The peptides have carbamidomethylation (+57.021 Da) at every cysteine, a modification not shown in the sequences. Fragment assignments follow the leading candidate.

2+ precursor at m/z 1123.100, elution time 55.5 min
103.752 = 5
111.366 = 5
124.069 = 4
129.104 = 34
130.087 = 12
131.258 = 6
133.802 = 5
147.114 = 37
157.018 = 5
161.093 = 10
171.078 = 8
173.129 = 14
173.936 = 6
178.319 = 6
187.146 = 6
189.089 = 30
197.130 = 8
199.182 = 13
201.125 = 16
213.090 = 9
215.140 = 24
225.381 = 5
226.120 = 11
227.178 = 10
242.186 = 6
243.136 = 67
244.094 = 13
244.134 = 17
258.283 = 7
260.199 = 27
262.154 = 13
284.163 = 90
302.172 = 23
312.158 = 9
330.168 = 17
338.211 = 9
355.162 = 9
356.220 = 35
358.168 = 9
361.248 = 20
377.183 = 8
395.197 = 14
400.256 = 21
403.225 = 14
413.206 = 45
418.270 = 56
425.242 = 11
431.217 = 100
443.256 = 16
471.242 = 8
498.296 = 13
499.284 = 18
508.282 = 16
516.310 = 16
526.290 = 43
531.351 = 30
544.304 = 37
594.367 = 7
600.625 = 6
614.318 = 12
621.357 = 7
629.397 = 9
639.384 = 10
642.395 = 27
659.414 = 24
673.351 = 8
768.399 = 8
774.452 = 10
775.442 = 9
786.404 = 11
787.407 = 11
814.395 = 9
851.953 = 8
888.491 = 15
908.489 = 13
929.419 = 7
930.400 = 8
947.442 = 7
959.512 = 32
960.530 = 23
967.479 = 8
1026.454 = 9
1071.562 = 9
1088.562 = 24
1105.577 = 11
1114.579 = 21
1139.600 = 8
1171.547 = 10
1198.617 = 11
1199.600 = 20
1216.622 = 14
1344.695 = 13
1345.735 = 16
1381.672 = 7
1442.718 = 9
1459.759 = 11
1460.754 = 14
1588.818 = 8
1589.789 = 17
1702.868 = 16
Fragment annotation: {"129.10": "y(1)-H2O", "130.09": "y(1)-NH3", "147.11": "y(1)", "161.09": "a(2)", "171.08": "b(2)-H2O", "173.13": "int SI-CO", "187.15": "int TL-CO", "189.09": "b(2)", "197.13": "int TL-H2O", "199.18": "int LL-CO", "201.13": "int SI", "215.14": "int TL", "227.18": "int LL", "243.14": "int IE", "244.09": "int DQ", "260.20": "y(2)", "284.16": "b(3)-H2O", "302.17": "b(3)", "312.16": "int SIE-H2O", "330.17": "int SIE", "338.21": "int IEL-H2O", "356.22": "int IEL", "361.25": "y(3)", "400.26": "y(4)-H2O", "413.21": "b(4)-H2O", "418.27": "y(4)", "431.22": "b(4)", "443.26": "int SIEL", "516.31": "a(5)", "526.29": "b(5)-H2O", "531.35": "y(5)", "544.30": "b(5)", "639.38": "b(6)-H2O", "642.40": "y(6)-NH3", "659.41": "y(6)", "774.45": "y(7)", "888.49": "y(8)", "959.51": "y(9)", "1088.56": "y(10)", "1114.58": "precursor-NH3^2", "1139.60": "b(10)-H2O", "1198.62": "y(11)-H2O", "1199.60": "y(11)-NH3", "1216.62": "y(11)", "1344.70": "y(12)", "1442.72": "y(13)-NH3", "1459.76": "y(13)", "1460.75": "y(13) iso1", "1588.82": "y(14)"}
Putative peptide: TSIELLEDKQEANDQLGTLK
Match probability: 0.90
Modified residues: none
Molecular formula: C95H161N25O37
Calculated monoisotopic mass: 2244.1485 Da
Matched intensity: 70%
Stretches of unproven order: T1-S2

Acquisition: The proteins underwent trypsin digestion. For these measurements the instrument was Orbitrap Fusion Lumos and fragmentation was done by HCD.